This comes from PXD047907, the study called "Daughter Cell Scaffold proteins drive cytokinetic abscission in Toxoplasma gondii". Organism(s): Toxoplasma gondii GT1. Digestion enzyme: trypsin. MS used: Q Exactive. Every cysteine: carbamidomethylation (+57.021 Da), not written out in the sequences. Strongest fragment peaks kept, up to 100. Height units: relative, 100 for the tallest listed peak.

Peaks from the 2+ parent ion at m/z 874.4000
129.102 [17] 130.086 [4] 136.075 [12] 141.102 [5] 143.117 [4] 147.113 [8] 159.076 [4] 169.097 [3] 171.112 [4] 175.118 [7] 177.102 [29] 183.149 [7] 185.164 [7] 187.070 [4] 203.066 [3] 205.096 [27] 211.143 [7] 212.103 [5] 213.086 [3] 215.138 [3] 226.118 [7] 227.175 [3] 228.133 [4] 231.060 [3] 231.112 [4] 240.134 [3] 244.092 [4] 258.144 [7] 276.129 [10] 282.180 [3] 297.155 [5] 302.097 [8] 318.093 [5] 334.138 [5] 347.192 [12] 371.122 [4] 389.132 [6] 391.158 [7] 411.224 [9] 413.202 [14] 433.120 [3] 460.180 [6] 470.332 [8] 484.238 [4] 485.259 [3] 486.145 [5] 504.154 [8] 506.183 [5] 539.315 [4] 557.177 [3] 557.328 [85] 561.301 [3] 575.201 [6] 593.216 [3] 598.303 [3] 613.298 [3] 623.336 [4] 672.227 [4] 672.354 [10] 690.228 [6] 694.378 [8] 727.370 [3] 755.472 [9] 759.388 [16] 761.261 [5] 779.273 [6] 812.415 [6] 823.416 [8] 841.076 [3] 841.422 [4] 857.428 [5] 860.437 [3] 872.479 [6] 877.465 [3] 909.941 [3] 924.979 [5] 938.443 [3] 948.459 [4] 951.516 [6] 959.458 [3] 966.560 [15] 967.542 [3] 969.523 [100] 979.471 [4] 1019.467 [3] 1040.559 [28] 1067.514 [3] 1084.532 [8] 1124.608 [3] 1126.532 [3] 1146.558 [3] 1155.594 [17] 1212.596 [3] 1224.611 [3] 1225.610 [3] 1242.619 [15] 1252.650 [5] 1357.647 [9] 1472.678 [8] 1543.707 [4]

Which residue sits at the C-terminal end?
The residue is lysine (K).

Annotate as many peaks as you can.
147.11: y1 +K | 347.19: y3 +AE | 557.33: y5 +PL | 672.35: y6 +D | 759.39: y7 +S | 872.48: y8 +L | 969.52: y9 +P | 485.26: y9^2 | 1040.56: y10 +A | 1155.59: y11 +D | 1242.62: y12 +S | 1357.65: y13 +D | 1543.71: y15 +AD | 205.10: b2 +GF | 276.13: b3 +A | 391.16: b4 +D | 506.18: b5 +D | 593.22: b6 +S | 779.27: b8 +DA | 129.10: y1-18 | 130.09: y1-17 | 258.14: y2-18 | 539.32: y5-18 | 951.52: y9-18 | 1224.61: y12-18 | 613.30: y12-17^2 | 575.20: b6-18 | 690.23: b7-18 | 761.26: b8-18 | 177.10: a2 | 141.10: internal AP-28 | 159.08: internal AD-28 | 169.10: internal AP | 183.15: internal PL-28 | 187.07: internal AD | 203.07: internal DS | 211.14: internal PL | 213.09: internal DP | 231.06: internal DD | 282.18: internal APL | 302.10: internal ADD | 318.09: internal DDS | 334.14: internal FAD | 389.13: internal ADDS | 411.22: internal PLAE | 413.20: internal PLSD | 433.12: internal DDSD | 623.34: internal PLSDPL | 1225.61: y12-18 isotope

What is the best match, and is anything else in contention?
GFADDSDAPLSDPLAEK (confidence 99%)

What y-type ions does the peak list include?
y1, y3, y5, y6, y7, y8, y9, y10, y11, y12, y13 and y15.

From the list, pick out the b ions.
b2, b3, b4, b5, b6 and b8.

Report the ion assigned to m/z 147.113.
The peak at m/z 147.113 belongs to y1, i.e. the last residue (K), charge 1+.